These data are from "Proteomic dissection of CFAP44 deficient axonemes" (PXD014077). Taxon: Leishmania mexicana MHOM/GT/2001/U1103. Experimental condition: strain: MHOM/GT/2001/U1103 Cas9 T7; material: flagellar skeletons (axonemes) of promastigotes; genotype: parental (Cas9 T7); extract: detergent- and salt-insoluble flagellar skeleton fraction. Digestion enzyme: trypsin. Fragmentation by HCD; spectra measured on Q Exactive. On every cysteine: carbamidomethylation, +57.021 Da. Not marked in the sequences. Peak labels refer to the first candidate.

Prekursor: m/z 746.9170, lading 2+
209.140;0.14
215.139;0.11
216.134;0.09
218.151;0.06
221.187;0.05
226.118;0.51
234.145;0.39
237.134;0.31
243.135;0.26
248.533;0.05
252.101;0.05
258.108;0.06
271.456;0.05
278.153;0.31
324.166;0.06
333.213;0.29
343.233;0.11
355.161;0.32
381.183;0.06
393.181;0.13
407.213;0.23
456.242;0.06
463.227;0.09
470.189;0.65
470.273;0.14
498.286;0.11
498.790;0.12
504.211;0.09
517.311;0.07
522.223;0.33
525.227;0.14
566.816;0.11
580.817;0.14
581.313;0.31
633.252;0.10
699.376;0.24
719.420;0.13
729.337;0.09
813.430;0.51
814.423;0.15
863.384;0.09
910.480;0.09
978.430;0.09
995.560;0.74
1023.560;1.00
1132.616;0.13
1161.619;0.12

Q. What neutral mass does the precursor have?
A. A neutral mass of 1491.819 Da follows from (m/z − 1.00728) × 2.

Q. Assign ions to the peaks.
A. 234.15 y2 +SK; 333.21 y3 +V; 470.27 y4 +H; 243.14 b2 +LE; 699.38 b6; 813.43 b7 +N; 407.21 b7^2; 910.48 b8 +P; 1023.56 b9 +I; 580.82 b10^2 +H; 216.13 y2-18; 215.14 a2; 995.56 a9; 324.17 int HVS

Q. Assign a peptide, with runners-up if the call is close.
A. LEATQRNPIHVSK
Confidence: 99%